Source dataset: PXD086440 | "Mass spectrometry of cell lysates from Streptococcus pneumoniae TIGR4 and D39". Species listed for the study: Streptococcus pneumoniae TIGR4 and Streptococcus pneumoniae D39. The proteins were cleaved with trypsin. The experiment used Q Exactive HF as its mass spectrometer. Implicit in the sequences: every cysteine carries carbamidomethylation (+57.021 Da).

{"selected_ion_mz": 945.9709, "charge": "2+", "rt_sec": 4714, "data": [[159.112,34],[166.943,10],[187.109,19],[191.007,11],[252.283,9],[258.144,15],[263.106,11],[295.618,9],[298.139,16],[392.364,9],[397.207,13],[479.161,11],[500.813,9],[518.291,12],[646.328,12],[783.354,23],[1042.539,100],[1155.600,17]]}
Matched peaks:
1042.539	y9+
159.112	a2+
187.109	b2+
298.139	internal PAE
258.144	b3+
397.207	internal PAEV
518.291	y4+
Peptide candidates:
1) SVASFDEIPAEVQEEIK: 90%
Formula: C83H131N19O31; Calculated mass: 1889.9258 Da; Backbone bonds with an ion: 4 of 16; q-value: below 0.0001; Source protein: Proline--tRNA ligase (proS, Q97SR1); Position in protein: 229-245; Protein's organism: Streptococcus pneumoniae; Precursor neutral mass: 1889.927 Da; Order not shown by the fragments: S1-V2, S4-I8, P9-Q13, E14-K17